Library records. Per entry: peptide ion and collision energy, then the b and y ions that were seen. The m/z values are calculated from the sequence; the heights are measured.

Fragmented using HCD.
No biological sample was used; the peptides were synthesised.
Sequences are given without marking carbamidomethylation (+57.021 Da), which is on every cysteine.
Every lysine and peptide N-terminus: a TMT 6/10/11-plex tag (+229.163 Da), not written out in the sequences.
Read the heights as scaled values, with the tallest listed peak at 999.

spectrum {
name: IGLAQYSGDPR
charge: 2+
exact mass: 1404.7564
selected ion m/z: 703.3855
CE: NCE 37
#mz, relative abundance, label
175.119, 190, y1
272.172, 999, y2
343.254, 60, b1
400.276, 70, b2
513.360, 90, b3
584.397, 80, b4
712.456, 80, b5
875.519, 20, b6
1134.599, 130, b9
}

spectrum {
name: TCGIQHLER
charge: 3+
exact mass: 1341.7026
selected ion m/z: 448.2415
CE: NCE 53
#mz, relative abundance, label
175.119, 999, y1
277.656, 40, y4^2
304.162, 240, y2
331.218, 749, b1
417.246, 330, y3
491.249, 749, b2
520.281, 340, b7^2
548.270, 549, b3
554.305, 100, y4
661.354, 30, b4
682.363, 20, y5
789.413, 10, b5
}

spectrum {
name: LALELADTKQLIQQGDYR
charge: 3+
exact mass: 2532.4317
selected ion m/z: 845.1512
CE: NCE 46
#mz, relative abundance, label
175.119, 300, y1
338.182, 999, y2
343.254, 470, b1
414.291, 460, b2
453.209, 10, y3
510.231, 20, y4
527.375, 190, b3
638.289, 30, y5
656.418, 310, b4
707.440, 50, b9^2
766.348, 40, y6
769.502, 90, b5
771.469, 50, b10^2
828.011, 10, b11^2
840.539, 40, b6
879.432, 30, y7
955.566, 70, b7
992.516, 30, y8
1056.614, 10, b8
1120.575, 20, y9
}

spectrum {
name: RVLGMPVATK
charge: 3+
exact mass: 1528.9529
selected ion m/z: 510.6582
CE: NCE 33
#mz, relative abundance, label
193.639, 30, b1^2
239.165, 20, y2^2
328.226, 110, b4^2
372.744, 230, y5^2
376.276, 270, y1
393.747, 400, b5^2
442.273, 629, b6^2
477.323, 480, y2
491.807, 549, b7^2
527.326, 300, b8^2
548.361, 999, y3
577.849, 60, b9^2
647.429, 240, y4
655.445, 100, b4
744.482, 290, y5
786.486, 380, b5
982.607, 50, b7
1053.644, 20, b8
}

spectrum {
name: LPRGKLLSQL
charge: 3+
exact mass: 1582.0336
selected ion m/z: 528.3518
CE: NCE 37
#mz, relative abundance, label
260.160, 109, y2
298.708, 272, b3^2
327.218, 36, b4^2
343.254, 963, b1
347.193, 127, y3
505.847, 36, b5^2
562.389, 127, b6^2
618.931, 163, b7^2
620.901, 999, y9^2
653.430, 163, b4
662.447, 291, b8^2
726.477, 200, b9^2
987.640, 91, y7
}